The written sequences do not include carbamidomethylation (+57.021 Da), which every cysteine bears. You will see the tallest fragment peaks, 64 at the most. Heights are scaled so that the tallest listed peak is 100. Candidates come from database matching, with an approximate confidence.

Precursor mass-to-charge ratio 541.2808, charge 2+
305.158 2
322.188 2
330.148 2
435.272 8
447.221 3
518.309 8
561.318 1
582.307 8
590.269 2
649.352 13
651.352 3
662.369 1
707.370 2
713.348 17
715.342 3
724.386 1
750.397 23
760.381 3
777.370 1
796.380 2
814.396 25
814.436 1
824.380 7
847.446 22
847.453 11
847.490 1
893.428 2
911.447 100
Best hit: GIPTMM(ox)LFR (confidence 98%)
Chemical formula: C48H80N12O12S2 | Monoisotopic mass: 1080.5460 Da | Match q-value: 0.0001 | From protein: Thioredoxin (CCNA_03653, A0A0H3CDN9) | Position in protein: 73-81 | Precursor neutral mass: 1080.547 Da
Fragment assignments: y2+ at 322.19, y3+ at 435.27, y4+ at 582.31, y5+ at 713.35, y6+ at 814.40, y7+ at 911.45, b7+ at 760.38, y2-NH3+ at 305.16, y4-CH4SO+ at 518.31, y5-CH4SO+ at 649.35, y6-CH4SO+ at 750.40, y6-H2O+ at 796.38, y7-CH4SO+ at 847.45, y7-H2O++ at 447.22, internal PTM at 330.15, internal PTMM(ox)L at 590.27

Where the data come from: Sample origin: Caulobacter vibrioides NA1000. Recorded for this sample: strain: NA1000; material: whole cells. Digestion enzyme: trypsin. Analysis was carried out on timsTOF Pro.